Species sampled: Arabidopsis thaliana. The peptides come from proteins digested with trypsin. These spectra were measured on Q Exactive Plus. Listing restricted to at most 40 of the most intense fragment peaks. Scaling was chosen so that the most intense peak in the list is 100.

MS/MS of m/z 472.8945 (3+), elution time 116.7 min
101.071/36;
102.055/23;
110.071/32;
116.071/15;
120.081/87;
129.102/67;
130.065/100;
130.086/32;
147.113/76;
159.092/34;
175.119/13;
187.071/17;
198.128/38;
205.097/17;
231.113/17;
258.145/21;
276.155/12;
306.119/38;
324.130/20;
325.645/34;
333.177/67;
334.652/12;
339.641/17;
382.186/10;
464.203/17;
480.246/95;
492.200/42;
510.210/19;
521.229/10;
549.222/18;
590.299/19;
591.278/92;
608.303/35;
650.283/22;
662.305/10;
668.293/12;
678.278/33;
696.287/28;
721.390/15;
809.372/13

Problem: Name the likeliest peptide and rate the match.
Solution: EGHWWLQFGEK (0.99)

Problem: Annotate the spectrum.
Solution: 147.113 = y1; 276.155 = y2; 333.177 = y3; 480.246 = y4; 608.303 = y5; 721.390 = y6; 187.071 = b2; 324.130 = b3; 510.210 = b4; 696.287 = b5; 809.372 = b6; 129.102 = y1-H2O; 130.086 = y1-NH3; 258.145 = y2-H2O; 590.299 = y5-H2O; 591.278 = y5-NH3; 306.119 = b3-H2O; 492.200 = b4-H2O; 678.278 = b5-H2O; 339.641 = b5-H2O++; 102.055 = a1; 668.293 = a5; 205.097 = internal FG; 101.071 = imm(Q); 110.071 = imm(H); 120.081 = imm(F); 159.092 = imm(W)